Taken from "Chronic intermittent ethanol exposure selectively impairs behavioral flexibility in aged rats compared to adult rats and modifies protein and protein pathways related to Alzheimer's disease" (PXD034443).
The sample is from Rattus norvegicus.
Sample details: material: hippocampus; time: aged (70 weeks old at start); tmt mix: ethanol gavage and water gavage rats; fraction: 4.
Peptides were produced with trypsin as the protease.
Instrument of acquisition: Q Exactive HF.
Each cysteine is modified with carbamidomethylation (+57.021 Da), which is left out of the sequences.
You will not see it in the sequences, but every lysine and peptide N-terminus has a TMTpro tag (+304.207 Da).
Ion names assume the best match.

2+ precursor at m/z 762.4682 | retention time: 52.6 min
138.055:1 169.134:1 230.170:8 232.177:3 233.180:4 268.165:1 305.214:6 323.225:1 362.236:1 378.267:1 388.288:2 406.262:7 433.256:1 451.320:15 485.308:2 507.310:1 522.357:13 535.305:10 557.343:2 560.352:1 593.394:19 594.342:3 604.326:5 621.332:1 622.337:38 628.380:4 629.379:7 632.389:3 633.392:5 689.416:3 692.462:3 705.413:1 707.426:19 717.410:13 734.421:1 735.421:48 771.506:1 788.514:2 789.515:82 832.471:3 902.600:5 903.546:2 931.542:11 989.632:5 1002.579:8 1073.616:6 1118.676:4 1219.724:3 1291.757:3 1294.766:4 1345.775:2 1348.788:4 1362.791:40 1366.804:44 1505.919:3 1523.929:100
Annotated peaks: 268.165 is int PVA; 305.214 is intact tag; 378.267 is a1; 406.262 is b1; 451.320 is y1; 507.310 is a2; 522.357 is y2; 535.305 is b2; 593.394 is y3; 594.342 is a3; 604.326 is b3-H2O; 622.337 is b3; 692.462 is y4; 707.426 is a4; 717.410 is b4-H2O; 735.421 is b4; 789.515 is y5; 832.471 is b5; 902.600 is y6; 903.546 is a6; 931.542 is b6; 989.632 is y7; 1002.579 is b7; 1073.616 is b8; 1118.676 is y8; 1523.929 is precursor
Hits:
1. TESIPVAAK (very high)
Modified residues: only the fixed ones; Formula: C56[13C]14H120N12[15N]4O20; Monoisotopic mass: 1522.9216 Da; Precursor error: +0.2 ppm; Matched intensity: 73%; Bond coverage: 8 of 8; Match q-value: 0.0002; Observed mass: 1522.922 Da; Order not fixed by the main ion series: none